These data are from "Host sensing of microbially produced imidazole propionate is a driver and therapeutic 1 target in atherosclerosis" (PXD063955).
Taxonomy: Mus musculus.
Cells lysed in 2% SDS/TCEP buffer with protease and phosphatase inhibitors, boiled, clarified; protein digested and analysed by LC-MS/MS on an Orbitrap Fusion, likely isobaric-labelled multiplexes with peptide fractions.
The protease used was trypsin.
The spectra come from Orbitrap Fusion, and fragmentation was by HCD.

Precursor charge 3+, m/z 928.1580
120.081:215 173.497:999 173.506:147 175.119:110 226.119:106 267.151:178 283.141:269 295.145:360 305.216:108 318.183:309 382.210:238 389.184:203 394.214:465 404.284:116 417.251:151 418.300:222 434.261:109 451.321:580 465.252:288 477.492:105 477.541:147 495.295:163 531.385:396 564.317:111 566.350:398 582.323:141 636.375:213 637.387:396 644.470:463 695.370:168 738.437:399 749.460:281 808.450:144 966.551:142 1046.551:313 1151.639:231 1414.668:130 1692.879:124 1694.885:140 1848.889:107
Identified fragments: y1 +K[TMTpro] 451.32, y2 +D 566.35, y3 +A 637.39, y4 +T 738.44, y6 +DL 966.55, y9 +GGA 1151.64, b2 +FF 295.15, b3 +V 394.21, b4 +A 465.25, b5 +V 564.32, a2 267.15, internal-PGQ 283.14, internal-FVA 318.18, internal-VPGQ 382.21, internal-FVAV 417.25, internal-PGQVI 495.30, internal-PGQVIS 582.32, immonium F 120.08, cleaved tag 305.22
Sequences that fit:
#1 FFVAVPGQVISPQSSSGGADLTADK[TMTpro], probability 90%
Modified residues: a TMTpro tag on K25
Formula: C118[13C]7H197N29[15N]2O40
Intensity explained: 52%
Bonds covered: 10 of 24
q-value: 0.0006
Measured neutral mass: 2781.452 Da